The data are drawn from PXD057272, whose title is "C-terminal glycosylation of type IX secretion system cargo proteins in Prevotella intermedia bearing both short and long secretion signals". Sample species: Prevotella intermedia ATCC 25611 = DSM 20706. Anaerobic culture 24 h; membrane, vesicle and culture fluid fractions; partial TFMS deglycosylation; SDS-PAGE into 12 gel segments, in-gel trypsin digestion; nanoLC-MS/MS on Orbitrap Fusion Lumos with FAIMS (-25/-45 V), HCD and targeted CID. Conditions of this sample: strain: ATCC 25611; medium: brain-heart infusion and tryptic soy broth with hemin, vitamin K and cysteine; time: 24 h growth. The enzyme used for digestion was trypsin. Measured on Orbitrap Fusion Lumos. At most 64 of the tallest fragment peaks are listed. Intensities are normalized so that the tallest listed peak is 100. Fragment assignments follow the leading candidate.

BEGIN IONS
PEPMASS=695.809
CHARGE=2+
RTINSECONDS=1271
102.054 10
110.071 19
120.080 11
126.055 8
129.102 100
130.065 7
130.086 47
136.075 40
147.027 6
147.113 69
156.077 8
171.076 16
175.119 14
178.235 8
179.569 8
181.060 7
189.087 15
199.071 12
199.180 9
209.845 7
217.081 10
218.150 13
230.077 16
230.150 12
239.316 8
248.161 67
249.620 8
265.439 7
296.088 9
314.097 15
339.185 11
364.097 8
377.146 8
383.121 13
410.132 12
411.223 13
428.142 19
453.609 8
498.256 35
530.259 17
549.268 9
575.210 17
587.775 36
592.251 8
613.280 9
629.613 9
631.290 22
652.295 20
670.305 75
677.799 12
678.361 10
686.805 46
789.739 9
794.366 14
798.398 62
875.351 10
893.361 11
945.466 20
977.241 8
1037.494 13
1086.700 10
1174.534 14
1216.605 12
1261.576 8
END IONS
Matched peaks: 147.113: y1 +K | 248.161: y2 +T | 411.223: y3 +Y | 498.256: y4 +S | 613.280: y5 +D | 670.305: y6 +G | 798.398: y7 +K | 945.466: y8 +F | 530.259: y9²⁺ +N | 1174.534: y10 +D | 587.775: y10²⁺ | 1261.576: y11 +S | 631.290: y11²⁺ | 217.081: b2 +ES | 893.361: b8 | 129.102: y1-H2O | 130.086: y1-NH3 | 230.150: y2-H2O | 652.295: y6-H2O | 199.071: b2-H2O | 314.097: b3-H2O | 428.142: b4-H2O | 575.210: b5-H2O | 875.351: b8-H2O | 102.054: a1 | 189.087: a2 | 686.805: prec-H2O²⁺ | 230.077: internal DN | 377.146: internal DNF | 120.080: immonium F | 136.075: immonium Y
Interpretation: ESDNFKGDSYTK - confident, 99%
Elemental formula: C59H87N15O24
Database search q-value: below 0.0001
From protein: Chaperone protein DnaJ (dnaJ, A0A3R7XKN5)
Residues: 362-373
Observed mass: 1389.603 Da
Order not shown by the fragments: none